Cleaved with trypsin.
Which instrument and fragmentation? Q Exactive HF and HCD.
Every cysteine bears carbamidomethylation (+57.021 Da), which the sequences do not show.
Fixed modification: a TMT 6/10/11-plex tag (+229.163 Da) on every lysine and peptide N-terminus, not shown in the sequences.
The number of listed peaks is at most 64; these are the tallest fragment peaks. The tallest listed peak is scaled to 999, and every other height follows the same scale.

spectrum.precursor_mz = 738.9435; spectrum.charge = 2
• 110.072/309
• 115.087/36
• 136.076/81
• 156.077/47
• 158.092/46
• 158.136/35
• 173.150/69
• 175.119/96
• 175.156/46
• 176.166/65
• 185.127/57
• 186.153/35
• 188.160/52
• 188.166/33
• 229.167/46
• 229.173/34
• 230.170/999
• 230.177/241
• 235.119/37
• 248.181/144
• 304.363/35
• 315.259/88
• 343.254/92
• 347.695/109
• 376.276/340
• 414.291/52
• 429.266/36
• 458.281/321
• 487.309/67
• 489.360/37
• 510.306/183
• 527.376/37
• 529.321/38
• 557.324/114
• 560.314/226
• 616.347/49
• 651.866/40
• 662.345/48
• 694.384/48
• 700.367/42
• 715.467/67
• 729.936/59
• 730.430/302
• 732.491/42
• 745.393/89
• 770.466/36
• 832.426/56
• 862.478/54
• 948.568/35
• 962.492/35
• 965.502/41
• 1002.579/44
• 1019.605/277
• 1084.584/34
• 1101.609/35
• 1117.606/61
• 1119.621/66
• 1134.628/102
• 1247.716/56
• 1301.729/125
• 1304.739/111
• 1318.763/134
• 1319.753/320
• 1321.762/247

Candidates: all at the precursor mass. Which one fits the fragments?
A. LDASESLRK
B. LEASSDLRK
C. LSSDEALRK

A; LDASESLRK. Counting the matched b and y ions gives 13 for A, 5 for B and 5 for C.

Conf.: 0.98
Ion assignments: 230.170 whole tag; 315.259 a1; 343.254 b1; 376.276 y1; 458.281 b2; 510.306 y7++; 529.321 b3; 616.347 b4; 715.467 y4-NH3; 729.936 precursor-H2O++; 730.430 precursor-NH3++; 732.491 y4; 745.393 b5; 832.426 b6; 948.568 y6; 1002.579 y7-NH3; 1019.605 y7; 1084.584 b8-NH3; 1101.609 b8; 1117.606 y8-NH3; 1134.628 y8